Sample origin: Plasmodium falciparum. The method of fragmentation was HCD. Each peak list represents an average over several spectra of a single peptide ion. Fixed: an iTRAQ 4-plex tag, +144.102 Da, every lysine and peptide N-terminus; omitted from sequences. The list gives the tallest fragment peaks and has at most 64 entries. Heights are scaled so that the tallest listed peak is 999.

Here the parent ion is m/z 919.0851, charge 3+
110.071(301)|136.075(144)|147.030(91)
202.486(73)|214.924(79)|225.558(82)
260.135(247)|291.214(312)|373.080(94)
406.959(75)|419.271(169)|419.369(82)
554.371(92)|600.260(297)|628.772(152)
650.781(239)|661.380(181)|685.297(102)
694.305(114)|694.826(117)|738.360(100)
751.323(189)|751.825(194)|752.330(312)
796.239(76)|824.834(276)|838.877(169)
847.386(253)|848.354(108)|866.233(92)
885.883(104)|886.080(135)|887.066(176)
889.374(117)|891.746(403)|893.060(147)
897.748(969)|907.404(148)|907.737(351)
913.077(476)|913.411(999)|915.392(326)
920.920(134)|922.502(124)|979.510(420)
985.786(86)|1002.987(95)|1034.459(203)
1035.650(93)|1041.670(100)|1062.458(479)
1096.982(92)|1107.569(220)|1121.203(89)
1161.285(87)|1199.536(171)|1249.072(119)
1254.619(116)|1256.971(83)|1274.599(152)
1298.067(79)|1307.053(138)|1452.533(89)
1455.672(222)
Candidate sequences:
1. DYTNNYFHTSNM[Oxidation]QGNFNQQK | 0.99
Chemical formula: C113[13C]6H171N33[15N]2O39S; Share of listed intensity explained: 67%; Cleavages seen: 14 of 19; Stretches of unproven order: Y2-N5, N15-F16, N17-Q18
Fragment ions: immonium H (110.071); immonium Y (136.075); b1 (260.135); y1 (291.214); y2 (419.271); b8(2+) (600.260); b9(2+) (650.781); y4 (661.380); b10-H2O(2+) (685.297); b10(2+) (694.305); b11(2+) (751.323); b11(2+) iso1 (751.825); b5 (752.330); b12(2+) (824.834); y13-NH3(2+) (838.877); y13(2+) (847.386); precursor-CH4SO(3+) (897.748); precursor-H2O(3+) (913.077); precursor-NH3(3+) (913.411); b6 (915.392); y14(2+) (920.920); y6 (922.502); y7 (979.510); a7 (1034.459); b7 (1062.458); y8 (1107.569); b8 (1199.536); y9 (1254.619); y11 (1455.672)